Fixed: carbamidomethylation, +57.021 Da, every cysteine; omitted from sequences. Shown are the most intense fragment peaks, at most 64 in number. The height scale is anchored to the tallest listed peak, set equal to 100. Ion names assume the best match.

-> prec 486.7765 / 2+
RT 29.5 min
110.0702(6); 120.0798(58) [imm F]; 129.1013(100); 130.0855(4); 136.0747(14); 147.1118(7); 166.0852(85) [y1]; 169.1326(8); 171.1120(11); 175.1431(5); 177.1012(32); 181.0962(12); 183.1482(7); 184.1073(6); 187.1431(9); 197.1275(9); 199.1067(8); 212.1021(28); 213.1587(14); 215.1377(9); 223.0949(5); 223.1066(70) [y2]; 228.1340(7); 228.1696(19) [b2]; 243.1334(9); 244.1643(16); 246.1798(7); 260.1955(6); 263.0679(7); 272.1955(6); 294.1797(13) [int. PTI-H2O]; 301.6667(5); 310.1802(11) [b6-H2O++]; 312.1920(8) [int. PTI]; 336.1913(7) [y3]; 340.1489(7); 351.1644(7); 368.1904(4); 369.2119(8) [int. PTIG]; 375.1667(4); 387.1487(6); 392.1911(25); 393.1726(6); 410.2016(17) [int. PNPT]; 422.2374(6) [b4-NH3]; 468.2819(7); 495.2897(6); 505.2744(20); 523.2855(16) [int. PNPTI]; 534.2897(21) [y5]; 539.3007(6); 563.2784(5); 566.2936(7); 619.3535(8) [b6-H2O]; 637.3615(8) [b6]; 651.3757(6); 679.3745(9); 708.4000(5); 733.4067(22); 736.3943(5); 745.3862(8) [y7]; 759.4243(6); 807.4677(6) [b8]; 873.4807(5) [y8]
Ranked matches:
1) VKPNPTIGF [very strong, 99%]
Modifications: none; Chemical formula: C46H73N11O12; Theoretical neutral mass: 971.5440 Da; Explained intensity: 42%; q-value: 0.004; Source protein: Outer membrane protein beta-barrel domain-containing protein (Fjoh_1311, A5FKD0); Protein's organism: Flavobacterium johnsoniae; Cleavage: one end was not made by the enzyme

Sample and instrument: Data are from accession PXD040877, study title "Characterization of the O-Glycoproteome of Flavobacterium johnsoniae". Sample organism: Flavobacterium johnsoniae UW101. Sample conditions: strain: UW101; material: soluble fraction; extract: SDS-PAGE gel bands, trypsin digest. The enzyme used for digestion was trypsin. Instrument: Orbitrap Fusion Lumos.